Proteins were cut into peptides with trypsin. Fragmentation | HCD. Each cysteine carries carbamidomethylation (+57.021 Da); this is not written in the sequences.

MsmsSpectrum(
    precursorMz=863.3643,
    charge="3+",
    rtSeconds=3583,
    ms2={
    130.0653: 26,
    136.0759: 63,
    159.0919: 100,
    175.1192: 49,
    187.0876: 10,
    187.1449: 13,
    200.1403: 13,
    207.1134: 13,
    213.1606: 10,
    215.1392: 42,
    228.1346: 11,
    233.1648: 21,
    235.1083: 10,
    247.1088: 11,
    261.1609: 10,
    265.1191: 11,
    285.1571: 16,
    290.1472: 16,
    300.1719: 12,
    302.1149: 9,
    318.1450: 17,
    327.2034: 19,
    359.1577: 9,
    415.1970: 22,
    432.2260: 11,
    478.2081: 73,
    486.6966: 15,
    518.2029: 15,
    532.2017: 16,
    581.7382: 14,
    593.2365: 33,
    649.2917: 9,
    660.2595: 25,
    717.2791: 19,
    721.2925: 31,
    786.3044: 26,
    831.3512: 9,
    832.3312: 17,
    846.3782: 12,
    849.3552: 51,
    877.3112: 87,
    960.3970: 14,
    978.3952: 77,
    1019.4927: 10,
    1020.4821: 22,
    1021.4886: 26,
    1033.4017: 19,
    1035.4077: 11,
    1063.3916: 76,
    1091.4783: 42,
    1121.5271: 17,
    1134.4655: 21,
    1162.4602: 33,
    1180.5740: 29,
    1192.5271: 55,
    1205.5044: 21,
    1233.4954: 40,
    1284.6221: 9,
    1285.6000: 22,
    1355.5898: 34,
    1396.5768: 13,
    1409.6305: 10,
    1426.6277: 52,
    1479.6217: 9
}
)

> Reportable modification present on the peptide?
Yes, modified as follows: carbamylation on the N-terminus.

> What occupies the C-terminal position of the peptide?
Arginine [R].

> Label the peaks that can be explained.
y1 at 175.1192, y2 at 290.1472, y4 at 478.2081, y5 at 593.2365, y6 at 721.2925, y7 at 849.3552, y8 at 978.3952, y9 at 1091.4783, y10 at 1192.5271, y11 at 1355.5898, y12 at 1426.6277, b5 at 660.2595, b6 at 717.2791, b7 at 877.3112, b8 at 1063.3916, b8++ at 532.2017, b9 at 1162.4602, b9++ at 581.7382, b10 at 1233.4954, y7-NH3 at 832.3312, a9 at 1134.4655, a10 at 1205.5044, int(TL-CO) at 187.1449, int(AY-CO) at 207.1134, int(TL) at 215.1392, int(AY) at 235.1083, int(YT-H2O) at 247.1088, int(YT) at 265.1191, Y immonium at 136.0759, W immonium at 159.0919

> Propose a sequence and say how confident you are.
(carb)-ERDSEGCWVAYTLEQQDGMDR
Estimated confidence: high
Lower-ranked matches: none

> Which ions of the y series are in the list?
y1, y2, y4, y5, y6, y7, y8, y9, y10, y11 and y12.

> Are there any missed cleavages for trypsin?
Missed after R2; count 1.

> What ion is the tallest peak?
At m/z 159.0919 the ion is W immonium, which denotes the immonium ion of tryptophan.

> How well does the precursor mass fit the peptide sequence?
Referenced to the computed m/z of 863.3641, the error is +0.3 ppm.